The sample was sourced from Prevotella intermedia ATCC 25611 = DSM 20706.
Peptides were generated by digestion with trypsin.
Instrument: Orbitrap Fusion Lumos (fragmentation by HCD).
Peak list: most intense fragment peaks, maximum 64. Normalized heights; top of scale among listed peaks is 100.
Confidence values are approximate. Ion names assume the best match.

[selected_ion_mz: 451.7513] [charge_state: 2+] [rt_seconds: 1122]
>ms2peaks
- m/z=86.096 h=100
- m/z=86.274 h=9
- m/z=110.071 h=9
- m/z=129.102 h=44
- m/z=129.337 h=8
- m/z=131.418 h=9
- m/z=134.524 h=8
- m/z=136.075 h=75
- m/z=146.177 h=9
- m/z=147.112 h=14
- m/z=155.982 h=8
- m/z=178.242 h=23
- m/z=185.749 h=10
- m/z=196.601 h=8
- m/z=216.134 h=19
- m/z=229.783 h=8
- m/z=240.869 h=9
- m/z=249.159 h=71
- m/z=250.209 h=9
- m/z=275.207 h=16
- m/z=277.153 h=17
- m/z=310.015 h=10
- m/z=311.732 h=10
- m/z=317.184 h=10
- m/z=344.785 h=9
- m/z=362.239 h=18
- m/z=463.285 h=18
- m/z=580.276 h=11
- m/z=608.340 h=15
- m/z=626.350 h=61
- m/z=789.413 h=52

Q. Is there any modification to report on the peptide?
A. No.

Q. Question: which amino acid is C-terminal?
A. Lysine (K).

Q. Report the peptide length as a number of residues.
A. 7 residues.

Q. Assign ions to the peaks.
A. 86.096 L/I immonium | 129.102 y1-H2O | 136.075 Y immonium | 147.112 y1 | 216.134 internal-SK | 249.159 a2 | 275.207 y2 | 277.153 b2 | 362.239 y3 | 463.285 y4 | 608.340 y5-H2O | 626.350 y5 | 789.413 y6

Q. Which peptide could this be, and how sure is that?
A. IYYTSKK
Probability correct: 99%

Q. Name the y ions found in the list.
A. y1, y2, y3, y4, y5 and y6.

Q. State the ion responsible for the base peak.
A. The ion L/I immonium gives the peak at m/z 86.096; it corresponds to the immonium ion of leucine or isoleucine.

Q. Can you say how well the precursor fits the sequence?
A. Computed m/z 451.7527, giving -3.2 ppm error.